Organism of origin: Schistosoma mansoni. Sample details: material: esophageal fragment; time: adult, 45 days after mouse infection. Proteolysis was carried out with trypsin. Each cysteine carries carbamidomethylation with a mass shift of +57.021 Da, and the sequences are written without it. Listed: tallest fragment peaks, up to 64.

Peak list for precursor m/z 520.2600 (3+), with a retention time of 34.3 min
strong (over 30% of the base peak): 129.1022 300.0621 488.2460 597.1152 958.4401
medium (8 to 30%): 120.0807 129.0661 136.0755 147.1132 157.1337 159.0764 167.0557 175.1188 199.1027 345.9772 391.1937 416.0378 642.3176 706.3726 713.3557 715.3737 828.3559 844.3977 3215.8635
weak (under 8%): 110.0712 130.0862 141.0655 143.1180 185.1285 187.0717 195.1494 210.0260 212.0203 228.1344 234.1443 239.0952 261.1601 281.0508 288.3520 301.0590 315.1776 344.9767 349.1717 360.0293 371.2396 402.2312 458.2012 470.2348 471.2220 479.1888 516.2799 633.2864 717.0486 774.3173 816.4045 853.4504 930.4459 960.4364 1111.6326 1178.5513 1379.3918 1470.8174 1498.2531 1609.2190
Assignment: AIGREDAMNIPSER (prob. 99%)
PTMs: none
Calculated monoisotopic mass: 1557.7569 Da
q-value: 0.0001
Stretches of unproven order: A1-I2, G3-D6, S12-E13
Ion assignments:
* 175.1188 = y1 +R
* 391.1937 = y3 +SE
* 488.2460 = y4 +P
* 715.3737 = y6 +NI
* 185.1285 = b2 +AI
* 642.3176 = b6
* 713.3557 = b7 +A
* 844.3977 = b8 +M
* 958.4401 = b9 +N
* 470.2348 = y4-H2O
* 471.2220 = y4-NH3
* 157.1337 = a2
* 816.4045 = a8
* 930.4459 = a9
* 159.0764 = int(DA-CO)
* 187.0717 = int(DA)
* 228.1344 = int(NI)
* 458.2012 = int(GRED)